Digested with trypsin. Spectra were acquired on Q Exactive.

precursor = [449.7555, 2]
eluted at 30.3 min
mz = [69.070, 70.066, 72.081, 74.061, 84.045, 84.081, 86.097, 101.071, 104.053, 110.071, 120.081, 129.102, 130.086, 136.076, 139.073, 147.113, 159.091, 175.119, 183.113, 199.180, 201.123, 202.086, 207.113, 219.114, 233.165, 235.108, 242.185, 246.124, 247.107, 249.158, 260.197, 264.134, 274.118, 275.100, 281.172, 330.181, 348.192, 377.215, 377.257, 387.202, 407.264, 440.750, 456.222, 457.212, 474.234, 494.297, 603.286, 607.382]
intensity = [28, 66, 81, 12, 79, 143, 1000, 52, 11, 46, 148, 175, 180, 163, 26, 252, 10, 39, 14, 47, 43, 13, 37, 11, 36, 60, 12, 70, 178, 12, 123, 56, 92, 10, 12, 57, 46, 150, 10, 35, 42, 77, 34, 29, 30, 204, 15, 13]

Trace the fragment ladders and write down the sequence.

Since the precursor at m/z 449.7555 has charge 2+, its neutral mass is 897.496 Da.

Here is the y series, read from the C-terminus and starting from water plus a proton (19.018):
y1 147.113: +128.095 = K
y2 260.197: +113.084 = L/I
y3 407.264: +147.067 = F
y4 494.297: +87.033 = S
y5 607.382: +113.085 = L/I
From the last y ion to the intact peptide (MH+): 291.12 = a gap (could be Q + Y, in either order)

That gives <291.12>LSFLK; these steps do not settle the rest. Mass does not tell L from I, so L stands for either.

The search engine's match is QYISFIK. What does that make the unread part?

The gap of 291.12 is QY, calculated 291.122.
Its calculated mass is 897.496 Da, and the precursor gives 897.496.

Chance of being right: 90%
Other candidates: QYLSFLK 5%
Peaks accounted for, assuming the first:
84.045 imm(Q-NH3)
84.081 imm(K-NH3)
86.097 imm(L/I)
101.071 a1
120.081 imm(F)
129.102 y1-H2O
130.086 y1-NH3
136.076 imm(Y)
147.113 y1
183.113 int. IS-H2O
201.123 int. IS
207.113 int. SF-CO
235.108 int. SF
242.185 y2-H2O
260.197 y2
264.134 a2
274.118 b2-H2O
275.100 b2-NH3
330.181 int. ISF-H2O
348.192 int. ISF
377.215 a3
387.202 b3-H2O
407.264 y3
440.750 parent-H2O 2+
474.234 b4-H2O
494.297 y4
607.382 y5